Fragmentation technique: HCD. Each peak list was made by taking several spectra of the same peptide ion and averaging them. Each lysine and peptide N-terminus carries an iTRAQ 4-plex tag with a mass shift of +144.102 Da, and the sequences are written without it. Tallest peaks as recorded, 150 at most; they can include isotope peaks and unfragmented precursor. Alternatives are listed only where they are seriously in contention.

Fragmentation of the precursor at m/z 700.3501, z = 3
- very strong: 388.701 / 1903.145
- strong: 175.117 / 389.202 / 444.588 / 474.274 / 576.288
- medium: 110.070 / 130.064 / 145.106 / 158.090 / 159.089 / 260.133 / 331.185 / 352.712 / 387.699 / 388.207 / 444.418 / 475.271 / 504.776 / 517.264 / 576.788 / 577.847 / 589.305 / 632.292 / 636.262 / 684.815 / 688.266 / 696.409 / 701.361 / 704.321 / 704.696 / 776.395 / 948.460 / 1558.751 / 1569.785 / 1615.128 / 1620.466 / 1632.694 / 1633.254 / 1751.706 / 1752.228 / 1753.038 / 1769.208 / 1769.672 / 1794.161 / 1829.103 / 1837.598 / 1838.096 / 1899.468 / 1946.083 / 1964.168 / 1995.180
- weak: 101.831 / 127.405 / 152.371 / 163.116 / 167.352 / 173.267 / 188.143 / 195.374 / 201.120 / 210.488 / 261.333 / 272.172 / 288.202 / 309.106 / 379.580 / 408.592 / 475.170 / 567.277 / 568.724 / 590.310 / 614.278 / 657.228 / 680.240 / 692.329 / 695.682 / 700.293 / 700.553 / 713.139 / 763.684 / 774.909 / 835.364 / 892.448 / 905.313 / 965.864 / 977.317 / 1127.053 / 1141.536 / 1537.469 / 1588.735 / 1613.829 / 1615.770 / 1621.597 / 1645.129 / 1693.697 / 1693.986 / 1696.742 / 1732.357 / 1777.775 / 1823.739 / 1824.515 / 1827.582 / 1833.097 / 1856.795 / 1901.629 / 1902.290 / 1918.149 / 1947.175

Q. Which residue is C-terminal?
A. Arginine [R].

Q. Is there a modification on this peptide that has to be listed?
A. None.

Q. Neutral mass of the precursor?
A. Using (m/z − 1.00728) × 3, the mass is 2098.028 Da.

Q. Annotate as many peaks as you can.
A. y1 +R = 175.12, y2 +L = 288.20, y3 +W = 474.27, y4 +D = 589.31, y5 +D = 704.32, y6 +M = 835.36, y7 +I = 948.46, b1 +D = 260.13, b3++ +EK = 331.19, b4 +D = 776.40, b4++ = 388.70, b7++ +LFD = 576.29, y1-NH3 = 158.09, b7-H2O++ = 567.28, int EKD = 517.26, imm(W) = 159.09, whole tag = 145.11, b4++ iso1 = 389.20, y3 iso1 = 475.27, b7++ iso1 = 576.79, y4 iso1 = 590.31

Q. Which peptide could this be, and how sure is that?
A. DEKDLFDIMDDWLR
Assignment confidence: firm
Other possibilities: n/a